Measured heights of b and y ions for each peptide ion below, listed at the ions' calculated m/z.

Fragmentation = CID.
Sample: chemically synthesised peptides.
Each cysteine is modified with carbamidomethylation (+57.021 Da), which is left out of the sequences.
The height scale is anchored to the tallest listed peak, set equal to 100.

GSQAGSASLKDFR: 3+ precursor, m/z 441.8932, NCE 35
145.061;4 [b2] 175.119;1 [y1] 219.111;2 [y3^2] 273.119;6 [b3] 283.158;1 [y4^2]
322.187;16 [y2] 339.700;1 [y5^2] 344.156;18 [b4] 383.216;2 [y6^2] 401.178;1 [b5]
418.735;3 [y7^2] 437.214;2 [y3] 444.233;1 [b10^2] 462.251;5 [y8^2] 488.210;1 [b6]
490.762;95 [y9^2] 501.746;7 [b11^2] 526.280;100 [y10^2] 559.247;1 [b7] 575.280;1 [b12^2]
590.309;52 [y11^2] 646.279;1 [b8] 678.393;1 [y5] 759.363;1 [b9] 765.425;1 [y6]
836.462;1 [y7]

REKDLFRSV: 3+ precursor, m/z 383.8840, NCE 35
118.086;5 [y1] 143.579;1 [b2^2] 181.113;1 [y3^2] 205.118;3 [y2] 207.627;1 [b3^2]
254.648;2 [y4^2] 265.140;59 [b4^2] 286.151;32 [b2] 311.190;12 [y5^2] 321.682;44 [b5^2]
361.219;37 [y3] 368.703;21 [y6^2] 395.216;1 [b6^2] 414.246;36 [b3] 432.751;8 [y7^2]
473.267;8 [b7^2] 497.272;1 [y8^2] 508.288;100 [y4] 516.783;10 [b8^2] 529.273;23 [b4]
621.372;36 [y5] 642.357;1 [b5] 736.399;6 [y6] 789.425;1 [b6] 864.494;1 [y7]
993.536;1 [y8]

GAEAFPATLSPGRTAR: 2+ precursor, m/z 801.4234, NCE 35
246.156;2 [y2] 258.108;4 [b3] 329.146;8 [b4] 347.204;3 [y3] 429.251;3 [y8^2]
476.214;4 [b5] 479.775;3 [y9^2] 503.305;2 [y4] 515.294;2 [y10^2] 560.326;5 [y5]
563.820;23 [y11^2] 573.267;5 [b6] 628.325;4 [b13^2] 637.354;23 [y12^2] 644.304;6 [b7]
657.379;12 [y6] 672.873;100 [y13^2] 714.367;6 [b15^2] 737.394;27 [y14^2] 744.411;17 [y7]
745.352;14 [b8] 857.495;12 [y8] 858.436;6 [b9] 945.468;1 [b10] 958.543;5 [y9]
1029.580;4 [y10] 1042.520;1 [b11] 1099.542;2 [b12] 1126.633;23 [y11] 1255.643;5 [b13]
1273.701;3 [y12] 1344.738;2 [y13] 1356.691;2 [b14] 1427.728;17 [b15] 1473.781;2 [y14]

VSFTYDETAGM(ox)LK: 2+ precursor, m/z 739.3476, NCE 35
260.197;10 [y2] 334.176;2 [b3] 383.194;1 [y7^2] 407.232;16 [y3] 435.224;15 [b4]
464.254;50 [y4] 522.239;3 [y9^2] 535.291;33 [y5] 572.763;3 [y10^2] 598.287;16 [b5]
636.339;35 [y6] 646.297;83 [y11^2] 689.813;15 [y12^2] 713.314;15 [b6] 765.381;36 [y7]
842.357;8 [b7] 880.408;100 [y8] 943.404;6 [b8] 1014.441;15 [b9] 1043.471;93 [y9]
1071.463;9 [b10] 1144.519;56 [y10] 1218.498;20 [b11] 1291.588;19 [y11] 1331.582;14 [b12]
1378.620;3 [y12]

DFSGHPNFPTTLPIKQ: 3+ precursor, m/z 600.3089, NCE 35
243.158;13 [y4^2] 263.103;14 [b2] 275.171;7 [y2] 299.700;2 [y5^2] 321.138;1 [b6^2]
350.135;4 [b3] 350.224;4 [y6^2] 378.159;2 [b7^2] 388.255;4 [y3] 407.156;24 [b4]
449.274;16 [y8^2] 451.693;14 [b8^2] 485.308;100 [y4] 500.220;17 [b9^2] 522.808;9 [y9^2]
544.215;12 [b5] 550.743;45 [b10^2] 579.830;26 [y10^2] 598.392;1 [y5] 628.356;7 [y11^2]
641.268;7 [b6] 657.809;66 [b12^2] 696.885;37 [y12^2] 699.440;12 [y6] 706.336;4 [b13^2]
725.396;10 [y13^2] 755.311;6 [b7] 762.878;4 [b14^2] 768.912;55 [y14^2] 800.488;7 [y7]
826.925;21 [b15^2] 842.446;5 [y15^2] 897.540;3 [y8] 902.379;18 [b8] 999.432;1 [b9]
1044.609;3 [y9] 1100.480;3 [b10] 1314.611;1 [b12] 1524.748;1 [b14]